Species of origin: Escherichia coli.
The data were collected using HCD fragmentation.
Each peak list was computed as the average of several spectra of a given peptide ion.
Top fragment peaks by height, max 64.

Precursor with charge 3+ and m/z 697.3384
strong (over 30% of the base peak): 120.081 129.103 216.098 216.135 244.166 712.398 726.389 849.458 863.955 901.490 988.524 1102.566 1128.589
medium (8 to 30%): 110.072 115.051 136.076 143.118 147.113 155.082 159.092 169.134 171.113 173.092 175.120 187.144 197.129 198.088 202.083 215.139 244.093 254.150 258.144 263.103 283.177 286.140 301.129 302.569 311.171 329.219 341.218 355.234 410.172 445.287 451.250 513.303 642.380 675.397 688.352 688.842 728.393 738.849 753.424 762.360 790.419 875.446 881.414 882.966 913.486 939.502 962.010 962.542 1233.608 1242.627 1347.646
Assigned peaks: 175.120 is y1 +R | 445.287 is y4 +AAK | 675.397 is y6 +MV | 901.490 is y8 +PE | 451.250 is y8(2+) | 988.524 is y9 +S | 1102.566 is y10 +N | 1233.608 is y11 +M | 1347.646 is y12 +N | 738.849 is y13(2+) +E | 881.414 is y16(2+) +DGL | 115.051 is b1 +(carb)-A | 216.098 is b2 +T | 198.088 is b2-H2O | 311.171 is b3-H2O | 286.140 is internal-IDG
Candidates, best first:
  (carb)-ATIDGLENMNSPEMVAAKR | 99%
Modifications: carbamylation on the N-terminus
Source protein: Small ribosomal subunit protein uS5 (rpsE, P0A7W1)
Protein's organism: Escherichia coli
Residues whose order the peaks leave open: D4-L6, P12-E13, M14-V15, A16-K18